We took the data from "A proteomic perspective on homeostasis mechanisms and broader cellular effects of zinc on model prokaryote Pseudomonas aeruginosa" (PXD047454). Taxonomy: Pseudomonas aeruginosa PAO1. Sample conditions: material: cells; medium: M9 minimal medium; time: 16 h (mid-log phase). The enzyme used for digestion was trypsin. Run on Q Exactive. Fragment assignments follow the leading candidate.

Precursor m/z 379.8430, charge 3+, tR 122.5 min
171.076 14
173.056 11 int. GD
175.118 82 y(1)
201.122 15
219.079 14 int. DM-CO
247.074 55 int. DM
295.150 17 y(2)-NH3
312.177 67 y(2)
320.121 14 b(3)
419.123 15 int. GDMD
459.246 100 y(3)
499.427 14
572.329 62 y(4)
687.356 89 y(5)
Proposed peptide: FGDMDIFHR - 0.99
PTMs: none
Elemental formula: C51H72N14O14S
Theoretical neutral mass: 1136.5073 Da
Protein match: Cell division protein ZipA (zipA, Q9I3I5)
Location: 179-187
Taxon: Pseudomonas aeruginosa